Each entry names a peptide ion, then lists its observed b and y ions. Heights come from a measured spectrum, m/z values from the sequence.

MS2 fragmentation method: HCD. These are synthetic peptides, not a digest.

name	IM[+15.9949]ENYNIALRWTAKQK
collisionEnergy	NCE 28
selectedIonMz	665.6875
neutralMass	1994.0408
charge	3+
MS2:
147.113[90] [y(1)]
261.127[241] [b(2)]
275.171[57] [y(2)]
390.169[39] [b(3)]
403.266[16] [y(3)]
459.269[14] [y(7)++]
474.303[16] [y(4)]
504.212[18] [b(4)]
515.811[29] [y(8)++]
551.330[61] [y(9)++]
607.872[34] [y(10)++]
664.893[117] [y(11)++]
746.425[144] [y(12)++]
761.430[20] [y(6)]
803.447[260] [y(13)++]
867.968[999] [y(14)++]
941.486[328] [y(15)++]
1101.653[21] [y(9)]

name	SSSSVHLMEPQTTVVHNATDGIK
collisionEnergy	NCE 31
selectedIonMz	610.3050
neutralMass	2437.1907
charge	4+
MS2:
147.113[758] [y(1)]
159.113[34] [y(3)++]
175.071[865] [b(2)]
260.197[63] [y(2)]
317.218[553] [y(3)]
428.220[641] [y(8)++]
432.245[92] [y(4)]
477.754[256] [y(9)++]
494.263[677] [y(14)+++]
527.288[360] [y(10)++]
533.293[133] [y(5)]
577.812[226] [y(11)++]
585.263[207] [b(6)]
592.274[93] [b(11)++]
604.330[233] [y(6)]
612.297[66] [b(17)+++]
628.336[709] [y(12)++]
664.339[385] [y(18)+++]
692.365[199] [y(13)++]
698.347[266] [b(7)]
718.373[611] [y(7)]
726.372[98] [y(20)+++]
740.891[999] [y(14)++]
755.383[586] [y(21)+++]
784.393[492] [y(22)+++]
805.413[86] [y(15)++]
829.387[208] [b(8)]
855.432[796] [y(8)]
870.933[281] [y(16)++]
927.475[292] [y(17)++]
954.500[452] [y(9)]
958.430[499] [b(9)]
996.004[72] [y(18)++]
1053.569[200] [y(10)]
1154.616[104] [y(11)]
1255.664[146] [y(12)]

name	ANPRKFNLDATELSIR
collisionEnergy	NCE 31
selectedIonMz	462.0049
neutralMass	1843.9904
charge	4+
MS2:
175.119[327] [y(1)]
186.087[152] [b(2)]
188.121[22] [y(3)++]
244.663[50] [y(4)++]
288.203[150] [y(2)]
352.858[11] [b(9)+++]
375.235[999] [y(3)]
395.227[10] [y(7)++]
414.727[7] [b(7)++]
439.241[20] [b(4)]
471.269[37] [b(8)++]
488.319[503] [y(4)]
528.783[167] [b(9)++]
564.301[68] [b(10)++]
567.336[25] [b(5)]
617.362[129] [y(5)]
679.347[89] [b(12)++]
828.448[16] [b(7)]
1056.558[13] [b(9)]
1127.596[12] [b(10)]

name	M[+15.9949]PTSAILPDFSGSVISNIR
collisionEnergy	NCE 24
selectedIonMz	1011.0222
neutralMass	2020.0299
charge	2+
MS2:
175.119[21] [y(1)]
245.095[80] [b(2)]
288.203[8] [y(2)]
346.143[40] [b(3)]
402.246[11] [y(3)]
433.175[41] [b(4)]
489.278[49] [y(4)]
504.212[137] [b(5)]
602.362[28] [y(5)]
617.296[358] [b(6)]
646.336[31] [y(12)++]
701.430[12] [y(6)]
702.878[27] [y(13)++]
730.380[448] [b(7)]
788.462[10] [y(7)]
827.433[6] [b(8)]
838.454[4] [y(16)++]
845.484[35] [y(8)]
888.978[9] [y(17)++]
932.516[54] [y(9)]
937.505[12] [y(18)++]
942.460[11] [b(9)]
1079.584[58] [y(10)]
1089.529[12] [b(10)]
1176.561[5] [b(11)]
1194.611[28] [y(11)]
1291.664[999] [y(12)]
1320.614[14] [b(13)]
1404.748[308] [y(13)]
1419.682[6] [b(14)]
1517.832[98] [y(14)]
1532.766[10] [b(15)]
1588.869[45] [y(15)]
1619.799[3] [b(16)]
1675.901[43] [y(16)]
1776.949[10] [y(17)]
1874.002[3] [y(18)]

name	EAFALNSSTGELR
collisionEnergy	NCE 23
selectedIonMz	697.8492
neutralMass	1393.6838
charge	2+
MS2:
175.119[50] [y(1)]
201.087[126] [b(2)]
288.203[93] [y(2)]
348.155[211] [b(3)]
417.246[28] [y(3)]
419.193[253] [b(4)]
432.215[8] [y(8)++]
474.267[95] [y(4)]
488.757[59] [y(9)++]
524.275[55] [y(10)++]
532.277[219] [b(5)]
575.315[117] [y(5)]
597.809[373] [y(11)++]
633.328[23] [y(12)++]
646.320[60] [b(6)]
662.347[229] [y(6)]
733.352[41] [b(7)]
749.379[421] [y(7)]
820.384[14] [b(8)]
863.422[999] [y(8)]
921.431[16] [b(9)]
976.506[500] [y(9)]
1047.543[325] [y(10)]
1107.495[17] [b(11)]
1194.611[67] [y(11)]
1220.579[11] [b(12)]

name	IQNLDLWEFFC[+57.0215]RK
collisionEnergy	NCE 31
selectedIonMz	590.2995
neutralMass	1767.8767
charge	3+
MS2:
147.113[65] [y(1)]
242.150[324] [b(2)]
303.214[64] [y(2)]
356.193[101] [b(3)]
379.194[60] [y(5)++]
443.716[51] [y(6)++]
463.245[97] [y(3)]
536.755[116] [y(7)++]
584.304[94] [b(5)]
593.297[305] [y(8)++]
610.313[215] [y(4)]
650.811[337] [y(9)++]
697.388[34] [b(6)]
707.353[219] [y(10)++]
757.381[422] [y(5)]
764.374[999] [y(11)++]
811.893[42] [b(12)++]
828.404[351] [y(12)++]
886.424[428] [y(6)]
1072.503[395] [y(7)]
1185.587[120] [y(8)]
1300.614[207] [y(9)]

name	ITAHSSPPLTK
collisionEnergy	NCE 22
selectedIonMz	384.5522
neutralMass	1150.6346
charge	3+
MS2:
147.113[26] [y(1)]
212.121[8] [b(4)++]
215.139[39] [b(2)]
229.652[2] [y(4)++]
248.160[40] [y(2)]
255.637[9] [b(5)++]
278.179[62] [y(5)++]
299.153[13] [b(6)++]
321.695[3] [y(6)++]
347.680[8] [b(7)++]
361.245[10] [y(3)]
365.211[3] [y(7)++]
396.206[12] [b(8)++]
423.235[9] [b(4)]
433.740[269] [y(8)++]
452.748[2] [b(9)++]
458.297[72] [y(4)]
469.259[194] [y(9)++]
503.272[6] [b(10)++]
510.267[3] [b(5)]
519.783[999] [y(10)++]
555.350[117] [y(5)]
597.299[28] [b(6)]
642.382[40] [y(6)]
694.352[4] [b(7)]
729.414[107] [y(7)]
791.405[13] [b(8)]
866.473[10] [y(8)]
904.489[3] [b(9)]

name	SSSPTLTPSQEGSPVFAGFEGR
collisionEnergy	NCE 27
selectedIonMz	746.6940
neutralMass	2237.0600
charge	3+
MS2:
175.071[40] [b(2)]
175.119[29] [y(1)]
232.140[64] [y(2)]
392.193[82] [y(7)++]
490.253[740] [y(9)++]
508.251[79] [y(4)]
533.769[47] [y(10)++]
565.273[595] [y(5)]
636.310[470] [y(6)]
782.873[32] [y(15)++]
783.378[999] [y(7)]
833.397[52] [y(16)++]
882.447[141] [y(8)]
979.500[526] [y(9)]
1066.532[49] [y(10)]
1123.553[72] [y(11)]
1259.575[44] [b(13)]

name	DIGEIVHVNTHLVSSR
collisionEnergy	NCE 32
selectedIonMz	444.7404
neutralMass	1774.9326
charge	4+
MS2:
175.119[70] [y(1)]
229.118[147] [b(2)]
262.151[28] [y(2)]
281.171[7] [y(5)++]
286.140[14] [b(3)]
349.183[260] [y(3)]
349.701[125] [y(6)++]
383.876[309] [y(10)+++]
400.225[67] [y(7)++]
416.898[216] [y(11)+++]
432.235[6] [b(8)++]
448.251[651] [y(4)]
454.593[168] [y(12)+++]
457.246[132] [y(8)++]
497.607[44] [y(13)+++]
506.780[367] [y(9)++]
516.615[622] [y(14)+++]
561.336[539] [y(5)]
575.310[999] [y(10)++]
624.844[370] [y(11)++]
681.386[134] [y(12)++]
698.394[116] [y(6)]
799.442[74] [y(7)]
913.485[303] [y(8)]
1012.553[162] [y(9)]
1149.612[15] [y(10)]

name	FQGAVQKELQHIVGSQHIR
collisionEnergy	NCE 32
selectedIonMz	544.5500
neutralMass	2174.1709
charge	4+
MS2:
175.119[81] [y(1)]
213.135[19] [y(3)++]
233.130[6] [y(6)+++]
276.134[330] [b(2)]
288.203[63] [y(2)]
320.680[9] [y(5)++]
333.156[63] [b(3)]
349.191[32] [y(6)++]
349.533[16] [y(9)+++]
398.725[67] [y(7)++]
404.193[34] [b(4)]
422.891[38] [b(11)+++]
425.262[72] [y(3)]
429.914[15] [y(11)+++]
444.732[9] [b(8)++]
455.267[70] [y(8)++]
460.586[19] [b(12)+++]
472.928[10] [y(12)+++]
501.274[11] [b(9)++]
515.627[24] [y(13)+++]
523.796[148] [y(9)++]
553.320[130] [y(4)]
558.313[26] [y(14)+++]
565.304[21] [b(10)++]
584.313[14] [b(16)+++]
587.826[24] [y(10)++]
591.336[103] [y(15)+++]
615.015[56] [y(16)+++]
631.320[18] [b(6)]
634.022[999] [y(17)+++]
640.353[61] [y(5)]
644.368[51] [y(11)++]
676.708[132] [y(18)+++]
690.375[13] [b(12)++]
697.374[325] [y(6)]
708.889[108] [y(12)++]
772.936[123] [y(13)++]
796.442[454] [y(7)]
836.966[51] [y(14)++]
886.500[23] [y(15)++]
888.457[12] [b(8)]
909.526[84] [y(8)]
1046.585[16] [y(9)]
1129.600[17] [b(10)]

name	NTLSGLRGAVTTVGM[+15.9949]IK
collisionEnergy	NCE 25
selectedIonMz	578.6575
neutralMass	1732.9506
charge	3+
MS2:
216.098[254] [b(2)]
329.182[39] [b(3)]
332.689[25] [y(6)++]
464.254[37] [y(4)]
563.322[82] [y(5)]
659.879[212] [y(13)++]
664.370[107] [y(6)]
664.370[107] [b(14)++]
703.395[868] [y(14)++]
759.937[999] [y(15)++]
765.417[143] [y(7)]
810.461[104] [y(16)++]

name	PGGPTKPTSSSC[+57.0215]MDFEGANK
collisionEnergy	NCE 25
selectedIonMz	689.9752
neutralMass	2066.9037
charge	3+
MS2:
147.113[234] [y(1)]
155.081[257] [b(2)]
212.103[302] [b(3)]
261.156[259] [y(2)]
332.193[128] [y(3)]
389.214[269] [y(4)]
455.735[172] [b(10)++]
499.251[244] [b(11)++]
518.257[173] [y(5)]
538.298[212] [b(6)]
579.266[387] [b(12)++]
644.787[174] [b(13)++]
665.325[437] [y(6)]
702.300[310] [b(14)++]
765.814[273] [y(14)++]
780.352[590] [y(7)]
840.356[134] [b(16)++]
910.463[999] [b(10)]
911.393[452] [y(8)]
957.422[302] [y(18)++]
985.933[347] [y(19)++]
997.495[161] [b(11)]

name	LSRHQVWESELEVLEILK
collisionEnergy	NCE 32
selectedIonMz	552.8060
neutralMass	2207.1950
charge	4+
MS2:
147.113[131] [y(1)]
187.144[14] [y(3)++]
201.123[60] [b(2)]
260.197[139] [y(2)]
308.207[47] [y(5)++]
311.675[20] [b(5)++]
357.224[34] [b(3)]
357.742[55] [y(6)++]
361.209[45] [b(6)++]
373.281[116] [y(3)]
454.248[113] [b(7)++]
494.283[42] [b(4)]
502.324[300] [y(4)]
518.770[365] [b(8)++]
562.286[293] [b(9)++]
615.408[533] [y(5)]
622.342[79] [b(5)]
626.807[999] [b(10)++]
683.349[348] [b(11)++]
714.476[443] [y(6)]
721.410[185] [b(6)]
747.870[426] [b(12)++]
797.405[57] [b(13)++]
843.519[254] [y(7)]
907.490[85] [b(7)]
918.468[13] [b(15)++]
956.603[30] [y(8)]
1036.532[70] [b(8)]
1123.564[17] [b(9)]
1252.607[47] [b(10)]

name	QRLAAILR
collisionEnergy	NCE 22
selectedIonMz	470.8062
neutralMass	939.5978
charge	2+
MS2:
175.119[999] [y(1)]
285.167[346] [b(2)]
288.203[148] [y(2)]
653.409[381] [b(6)]
656.445[368] [y(6)]
766.493[771] [b(7)]